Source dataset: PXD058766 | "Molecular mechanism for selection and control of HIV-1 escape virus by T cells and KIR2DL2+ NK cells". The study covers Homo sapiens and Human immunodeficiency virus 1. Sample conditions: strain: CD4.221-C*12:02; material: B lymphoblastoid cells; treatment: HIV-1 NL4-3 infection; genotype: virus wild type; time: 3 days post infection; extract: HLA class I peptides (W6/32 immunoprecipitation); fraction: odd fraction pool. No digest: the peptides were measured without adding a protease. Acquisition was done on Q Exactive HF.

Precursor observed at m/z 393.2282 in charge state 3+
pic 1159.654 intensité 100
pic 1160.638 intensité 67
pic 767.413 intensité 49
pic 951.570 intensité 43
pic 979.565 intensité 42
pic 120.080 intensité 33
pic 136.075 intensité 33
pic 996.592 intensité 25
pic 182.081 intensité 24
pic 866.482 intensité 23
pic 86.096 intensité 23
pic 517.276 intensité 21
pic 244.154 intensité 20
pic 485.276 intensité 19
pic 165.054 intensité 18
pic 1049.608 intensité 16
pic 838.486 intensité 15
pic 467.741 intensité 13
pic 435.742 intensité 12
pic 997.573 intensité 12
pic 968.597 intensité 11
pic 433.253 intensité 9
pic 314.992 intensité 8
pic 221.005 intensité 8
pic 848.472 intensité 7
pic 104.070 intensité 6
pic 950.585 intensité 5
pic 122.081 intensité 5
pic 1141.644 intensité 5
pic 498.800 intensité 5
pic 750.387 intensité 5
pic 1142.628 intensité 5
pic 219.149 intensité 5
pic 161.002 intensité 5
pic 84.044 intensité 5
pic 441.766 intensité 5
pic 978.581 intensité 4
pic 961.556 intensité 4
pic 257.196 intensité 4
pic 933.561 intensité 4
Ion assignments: 182.081 [y1] | 1049.608 [y8] | 996.592 [b8] | 498.800 [b8++] | 767.413 [b6-NH3] | 866.482 [b7-NH3] | 433.253 [b7-H2O++] | 978.581 [b8-H2O] | 979.565 [b8-NH3] | 968.597 [a8] | 84.044 [immonium E-H2O] | 86.096 [immonium L/I] | 136.075 [immonium Y]
Assignment: QTRELRVLY, probability 90%
Modified residues: none | Monoisotopic mass: 1176.6615 Da | Share of listed intensity explained: 37% | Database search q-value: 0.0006 | Protein: Intercellular adhesion molecule 1 (ICAM1, P05362) | Protein's organism: Homo sapiens | Observed mass: 1176.663 Da | Stretches of unproven order: T2-L8